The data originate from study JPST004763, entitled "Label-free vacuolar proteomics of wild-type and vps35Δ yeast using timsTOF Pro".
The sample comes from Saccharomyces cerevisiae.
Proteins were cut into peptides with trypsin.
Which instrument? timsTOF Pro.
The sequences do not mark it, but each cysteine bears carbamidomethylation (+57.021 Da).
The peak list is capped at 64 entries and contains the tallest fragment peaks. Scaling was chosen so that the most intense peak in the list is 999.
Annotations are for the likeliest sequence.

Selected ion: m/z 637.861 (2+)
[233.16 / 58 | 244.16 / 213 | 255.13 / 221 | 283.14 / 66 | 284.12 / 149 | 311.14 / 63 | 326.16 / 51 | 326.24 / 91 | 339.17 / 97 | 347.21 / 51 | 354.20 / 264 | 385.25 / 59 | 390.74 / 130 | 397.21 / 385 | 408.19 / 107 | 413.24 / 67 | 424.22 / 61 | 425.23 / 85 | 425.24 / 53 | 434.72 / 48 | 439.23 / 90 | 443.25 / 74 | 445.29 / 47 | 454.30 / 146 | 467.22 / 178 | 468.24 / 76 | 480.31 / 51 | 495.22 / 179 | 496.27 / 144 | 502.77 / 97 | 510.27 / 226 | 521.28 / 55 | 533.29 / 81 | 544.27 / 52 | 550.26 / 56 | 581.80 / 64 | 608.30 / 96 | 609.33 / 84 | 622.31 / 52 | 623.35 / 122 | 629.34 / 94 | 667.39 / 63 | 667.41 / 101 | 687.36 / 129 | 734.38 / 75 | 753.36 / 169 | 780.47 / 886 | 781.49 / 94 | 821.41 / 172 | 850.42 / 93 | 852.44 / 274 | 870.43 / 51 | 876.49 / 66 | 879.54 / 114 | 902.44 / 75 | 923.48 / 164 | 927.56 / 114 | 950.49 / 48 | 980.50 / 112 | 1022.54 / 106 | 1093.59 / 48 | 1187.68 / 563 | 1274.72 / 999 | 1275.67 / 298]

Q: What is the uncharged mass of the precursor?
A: 1273.707 Da, which is the difference m/z − 1.00728 multiplied by 2.

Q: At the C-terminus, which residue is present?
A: Lysine (K)

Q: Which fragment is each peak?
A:
244.16  y2
454.30  y4
495.22  b4
608.30  b5
629.34  prec-NH3 2+
667.41  y6
821.41  b7
927.56  y8
1187.68  y10
1274.72  prec

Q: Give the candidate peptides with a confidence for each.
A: SPYFINVPIPK
Estimated probability: 99%
Lower-ranked matches: -

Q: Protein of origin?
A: Activator of SKN7 protein 10 (ASK10, P48361), residues 75 to 85.